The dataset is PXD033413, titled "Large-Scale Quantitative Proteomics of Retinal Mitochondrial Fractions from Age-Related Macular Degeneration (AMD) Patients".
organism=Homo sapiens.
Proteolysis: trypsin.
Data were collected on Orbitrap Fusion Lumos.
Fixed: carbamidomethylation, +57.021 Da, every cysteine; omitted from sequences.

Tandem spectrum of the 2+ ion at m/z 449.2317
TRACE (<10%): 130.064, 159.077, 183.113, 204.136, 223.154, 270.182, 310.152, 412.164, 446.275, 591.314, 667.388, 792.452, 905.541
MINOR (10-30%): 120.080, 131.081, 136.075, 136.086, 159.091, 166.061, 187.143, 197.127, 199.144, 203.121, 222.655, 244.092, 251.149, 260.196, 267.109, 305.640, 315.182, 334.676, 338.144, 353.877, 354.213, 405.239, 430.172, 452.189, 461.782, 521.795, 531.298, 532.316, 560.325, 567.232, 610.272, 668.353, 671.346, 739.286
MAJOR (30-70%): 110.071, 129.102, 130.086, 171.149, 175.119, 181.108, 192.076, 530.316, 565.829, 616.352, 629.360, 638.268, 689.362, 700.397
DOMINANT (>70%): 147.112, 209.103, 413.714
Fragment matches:
immonium H 110.07
y1-H2O 129.10
y1-NH3 130.09
y1 147.11
immonium W 159.09
a2 181.11
b2 209.10
y2 260.20
a3 310.15
b3 338.14
int ENW-H2O 412.16
y6^2 413.71
int ENW 430.17
y3 446.28
b4 452.19
int HENW 567.23
a5 610.27
b5 638.27
y5-H2O 671.35
y5 689.36
Match: AHENWLK - 99%
Modifications: none; Formula: C41H60N12O11; Explained intensity: 48%; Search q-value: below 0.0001; From protein: Transport and Golgi organization protein 1 homolog (MIA3, Q5JRA6); Species: Homo sapiens